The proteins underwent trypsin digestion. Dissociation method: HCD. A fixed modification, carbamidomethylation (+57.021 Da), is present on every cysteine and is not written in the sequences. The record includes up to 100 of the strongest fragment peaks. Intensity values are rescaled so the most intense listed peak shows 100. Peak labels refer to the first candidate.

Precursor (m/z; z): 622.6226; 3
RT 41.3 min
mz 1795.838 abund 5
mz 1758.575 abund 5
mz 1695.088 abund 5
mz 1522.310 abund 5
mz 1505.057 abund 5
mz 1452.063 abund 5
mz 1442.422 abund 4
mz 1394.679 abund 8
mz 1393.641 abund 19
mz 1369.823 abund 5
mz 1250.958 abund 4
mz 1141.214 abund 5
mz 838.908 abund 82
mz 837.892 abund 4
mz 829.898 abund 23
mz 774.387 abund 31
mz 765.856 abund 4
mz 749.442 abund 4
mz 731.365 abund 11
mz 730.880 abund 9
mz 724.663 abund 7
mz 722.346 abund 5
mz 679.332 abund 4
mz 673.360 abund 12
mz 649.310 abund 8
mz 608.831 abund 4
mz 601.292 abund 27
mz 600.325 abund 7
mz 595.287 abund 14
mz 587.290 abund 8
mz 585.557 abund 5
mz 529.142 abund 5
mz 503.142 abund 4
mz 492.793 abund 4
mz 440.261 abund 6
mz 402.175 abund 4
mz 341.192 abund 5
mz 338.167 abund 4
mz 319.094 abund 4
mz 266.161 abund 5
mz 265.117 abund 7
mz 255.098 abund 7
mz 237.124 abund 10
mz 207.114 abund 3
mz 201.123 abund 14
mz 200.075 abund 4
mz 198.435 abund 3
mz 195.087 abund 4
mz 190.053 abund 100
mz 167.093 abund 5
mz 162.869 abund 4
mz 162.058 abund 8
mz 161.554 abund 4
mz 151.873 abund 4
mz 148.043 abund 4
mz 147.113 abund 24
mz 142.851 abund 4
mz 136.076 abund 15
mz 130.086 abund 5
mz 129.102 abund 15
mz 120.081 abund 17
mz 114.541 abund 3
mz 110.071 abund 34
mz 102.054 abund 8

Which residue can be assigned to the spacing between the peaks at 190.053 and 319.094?
Observed 129.041, residue mass 129.043, matched to glutamate (E).

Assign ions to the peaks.
147.113 = y1 +K, 341.192 = y3 +GH, 440.261 = y4 +V, 673.360 = y10++, 730.880 = y11++ +D, 774.387 = y12++ +S, 838.908 = y13++ +E, 190.053 = b1 +[Acetyl]-M[Oxidation], 319.094 = b2 +E, 129.102 = y1-H2O, 130.086 = y1-NH3, 266.161 = y2-H2O, 829.898 = y13-H2O++, 255.098 = b2-CH4SO, 503.142 = b4-H2O, 162.058 = a1, 601.292 = prec-CH4SO+++, 167.093 = GH-CO internal, 195.087 = GH internal, 102.054 = Imm-E, 110.071 = Imm-H, 120.081 = Imm-F, 136.076 = Imm-Y

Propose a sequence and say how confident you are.
* [Acetyl]-M[Oxidation]ESDFYLRYYVGHK [99%]

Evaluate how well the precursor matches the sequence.
Computed m/z 622.6224, giving +0.3 ppm error.

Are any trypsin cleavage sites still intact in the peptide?
1, on the C-terminal side of R8.